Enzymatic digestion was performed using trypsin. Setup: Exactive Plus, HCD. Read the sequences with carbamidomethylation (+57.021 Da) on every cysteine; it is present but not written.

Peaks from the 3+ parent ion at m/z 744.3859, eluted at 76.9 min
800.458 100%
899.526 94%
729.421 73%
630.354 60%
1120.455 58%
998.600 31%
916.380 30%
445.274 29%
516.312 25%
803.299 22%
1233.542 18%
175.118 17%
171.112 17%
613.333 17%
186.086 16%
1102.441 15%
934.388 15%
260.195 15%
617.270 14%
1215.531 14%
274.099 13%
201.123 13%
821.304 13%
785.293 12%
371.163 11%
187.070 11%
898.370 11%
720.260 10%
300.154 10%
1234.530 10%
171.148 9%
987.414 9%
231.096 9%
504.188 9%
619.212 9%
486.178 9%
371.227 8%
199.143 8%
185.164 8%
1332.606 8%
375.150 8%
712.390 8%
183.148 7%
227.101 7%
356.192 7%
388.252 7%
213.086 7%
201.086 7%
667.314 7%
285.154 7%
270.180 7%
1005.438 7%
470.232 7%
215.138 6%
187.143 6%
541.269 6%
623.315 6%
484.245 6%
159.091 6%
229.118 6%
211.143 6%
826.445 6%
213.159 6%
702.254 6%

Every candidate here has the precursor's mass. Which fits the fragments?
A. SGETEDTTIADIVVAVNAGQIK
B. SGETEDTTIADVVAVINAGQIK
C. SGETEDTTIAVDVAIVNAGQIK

Result: A, SGETEDTTIADIVVAVNAGQIK.

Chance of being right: 0.99
Assigned peaks: 171.11 -> VA internal, 171.15 -> VV-CO internal, 185.16 -> IV-CO internal, 186.09 -> NA internal, 187.07 -> GE internal, 187.14 -> TI-CO internal, 199.14 -> VV internal, 201.12 -> DI-CO internal, 213.09 -> ET-H2O internal, 213.16 -> IV internal, 215.14 -> TI internal, 229.12 -> DI internal, 231.10 -> ET internal, 260.20 -> y2, 270.18 -> VVA internal, 274.10 -> b3, 285.15 -> AVN internal, 300.15 -> IAD internal, 356.19 -> AVNA internal, 371.16 -> NAGQ internal, 371.23 -> y3-NH3, 375.15 -> b4, 388.25 -> y3, 445.27 -> y4, 486.18 -> b5-H2O, 504.19 -> b5, 516.31 -> y5, 613.33 -> y6-NH3, 619.21 -> b6, 630.35 -> y6, 702.25 -> b7-H2O, 712.39 -> y7-NH3, 720.26 -> b7, 729.42 -> y7, 800.46 -> y8, 803.30 -> b8-H2O, 821.30 -> b8, 899.53 -> y9, 916.38 -> b9-H2O, 934.39 -> b9, 987.41 -> b10-H2O, 998.60 -> y10, 1005.44 -> b10, 1102.44 -> b11-H2O, 1120.46 -> b11, 1215.53 -> b12-H2O, 1233.54 -> b12, 1332.61 -> b13